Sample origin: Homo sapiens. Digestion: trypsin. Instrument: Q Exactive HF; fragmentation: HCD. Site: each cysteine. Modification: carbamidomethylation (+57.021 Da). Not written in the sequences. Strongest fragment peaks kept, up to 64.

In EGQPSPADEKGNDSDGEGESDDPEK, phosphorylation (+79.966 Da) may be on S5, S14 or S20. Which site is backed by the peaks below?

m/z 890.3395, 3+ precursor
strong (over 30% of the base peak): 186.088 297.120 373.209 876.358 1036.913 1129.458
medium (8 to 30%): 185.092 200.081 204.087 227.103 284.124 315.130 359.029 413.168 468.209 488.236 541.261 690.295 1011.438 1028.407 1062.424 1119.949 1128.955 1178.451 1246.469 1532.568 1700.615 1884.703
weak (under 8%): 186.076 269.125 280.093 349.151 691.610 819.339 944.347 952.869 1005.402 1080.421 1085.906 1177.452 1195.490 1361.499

The assignment to S14 agrees with y6 at 690.295, y8 at 876.358 and y10 at 1062.424, while the assignment to S20 does not. The signal assigned to y17++ at 944.347 and y20++ at 1085.906 is compatible with S14 and not with S5. S14 bears the modification, and the peptide is EGQPSPADEKGNDS[+79.9663]DGEGESDDPEK.

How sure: 0.99
Annotated peaks: 185.092 is internal PS | 186.088 is internal GQ | 227.103 is internal PE | 284.124 is internal PAD | 297.120 is b3-H2O | 315.130 is b3 | 373.209 is y3 | 413.168 is internal PADE | 468.209 is internal PSPAD | 488.236 is y4 | 541.261 is internal PADEK | 690.295 is y6 | 819.339 is y7 | 876.358 is y8 | 944.347 is y17++ | 952.869 is y18-H3PO4++ | 1005.402 is y9 | 1036.913 is y20-H3PO4++ | 1062.424 is y10 | 1080.421 is y21-H3PO4++ | 1085.906 is y20++ | 1128.955 is y22-H3PO4++ | 1129.458 is y22-H3PO4++ M+1 | 1177.452 is y11 | 1178.451 is y11 M+1 | 1246.469 is y12-H3PO4 | 1361.499 is y13-H3PO4 | 1532.568 is y15-H3PO4